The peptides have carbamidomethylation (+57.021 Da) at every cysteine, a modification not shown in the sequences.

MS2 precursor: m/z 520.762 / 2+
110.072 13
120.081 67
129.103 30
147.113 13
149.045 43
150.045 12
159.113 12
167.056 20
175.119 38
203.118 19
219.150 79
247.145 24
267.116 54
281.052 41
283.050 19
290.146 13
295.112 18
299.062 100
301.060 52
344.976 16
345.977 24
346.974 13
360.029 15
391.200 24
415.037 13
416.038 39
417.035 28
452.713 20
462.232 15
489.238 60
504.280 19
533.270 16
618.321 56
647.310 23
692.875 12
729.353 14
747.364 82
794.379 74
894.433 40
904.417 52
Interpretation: FVFNASNNK
Conf.: 99%
Next best: nothing close
Theoretical neutral mass: 1039.5087 Da | Backbone bonds with an ion: 5 of 8 | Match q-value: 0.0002 | From protein: Hemolysin (hlyA, P09545) | Taxon: Vibrio cholerae | Measured neutral mass: 1039.509 Da | Order taken from the database: F1-V2, S6-N8
Peaks accounted for: 147.11 -> y1, 462.23 -> y4, 533.27 -> y5, 647.31 -> y6, 794.38 -> y7, 247.15 -> b2, 129.10 -> y1-H2O, 219.15 -> a2, 120.08 -> immonium F
Further peaks fit a co-eluting peptide: M(ox)FENLTDR, charge 2, m/z 521.24; its peaks: 175.12 -> y1, 290.15 -> y2, 295.11 -> b2, 504.28 -> y4, 618.32 -> y5, 747.36 -> y6, 894.43 -> y7

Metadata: The sample was sourced from Vibrio cholerae O1 biovar El Tor str. N16961. Proteolytic enzyme: trypsin. Spectra from Orbitrap Fusion Lumos.